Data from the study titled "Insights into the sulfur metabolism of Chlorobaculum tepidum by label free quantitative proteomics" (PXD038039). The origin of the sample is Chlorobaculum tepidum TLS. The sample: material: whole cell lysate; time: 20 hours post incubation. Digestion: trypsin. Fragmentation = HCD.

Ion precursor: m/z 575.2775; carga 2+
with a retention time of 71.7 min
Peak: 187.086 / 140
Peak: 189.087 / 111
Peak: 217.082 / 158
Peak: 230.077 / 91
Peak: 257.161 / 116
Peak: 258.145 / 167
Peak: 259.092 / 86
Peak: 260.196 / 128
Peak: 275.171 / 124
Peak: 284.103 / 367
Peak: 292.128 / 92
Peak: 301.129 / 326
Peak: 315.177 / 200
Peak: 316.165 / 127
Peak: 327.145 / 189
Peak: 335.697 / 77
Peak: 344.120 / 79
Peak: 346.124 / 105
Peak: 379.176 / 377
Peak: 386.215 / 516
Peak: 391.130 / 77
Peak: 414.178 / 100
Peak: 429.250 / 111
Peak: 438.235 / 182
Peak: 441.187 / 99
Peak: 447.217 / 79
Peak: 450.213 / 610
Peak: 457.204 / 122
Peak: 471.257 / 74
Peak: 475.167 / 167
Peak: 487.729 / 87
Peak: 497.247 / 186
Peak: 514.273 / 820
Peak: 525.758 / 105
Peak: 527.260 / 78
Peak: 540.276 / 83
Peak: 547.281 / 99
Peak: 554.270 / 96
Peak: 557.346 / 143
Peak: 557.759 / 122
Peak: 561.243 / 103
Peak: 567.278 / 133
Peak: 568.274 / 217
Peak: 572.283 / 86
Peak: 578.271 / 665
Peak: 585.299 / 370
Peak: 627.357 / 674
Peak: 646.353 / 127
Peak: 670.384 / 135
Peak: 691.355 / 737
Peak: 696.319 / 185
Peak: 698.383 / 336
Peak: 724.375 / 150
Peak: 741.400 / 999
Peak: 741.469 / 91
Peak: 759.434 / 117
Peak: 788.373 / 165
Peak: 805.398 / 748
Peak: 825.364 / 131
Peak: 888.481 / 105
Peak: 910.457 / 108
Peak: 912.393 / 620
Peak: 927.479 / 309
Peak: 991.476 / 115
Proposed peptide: GTWNLQAGM(ox)R
Estimated probability: 0.99
Mods: oxidation on M9; Theoretical neutral mass: 1148.5397 Da; Cleavages seen: 6 of 9; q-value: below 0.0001; From protein: DUF1207 domain-containing protein (CT1801, Q8KBI6); Precursor neutral mass: 1148.540 Da; Order not fixed by the main ion series: G1-T2, G8-R10
Identified fragments: 379.18 y3 +GM(ox)R | 450.21 y4 +A | 578.27 y5 +Q | 691.36 y6 +L | 805.40 y7 +N | 991.48 y8 +W | 572.28 b5 | 315.18 y3-CH4SO | 386.22 y4-CH4SO | 514.27 y5-CH4SO | 561.24 y5-NH3 | 627.36 y6-CH4SO | 741.40 y7-CH4SO | 788.37 y7-NH3 | 927.48 y8-CH4SO | 487.73 y8-NH3^2 | 327.15 b3-H2O | 441.19 b4-H2O | 554.27 b5-H2O
Probably mixed in: LKNDNIISEEEYQK/3 at m/z 574.96, with 275.17 y2 | 438.24 y3 | 471.26 b4 | 567.28 y4 | 585.30 b5 | 696.32 y5 | 698.38 b6 | 825.36 y6 | 912.39 y7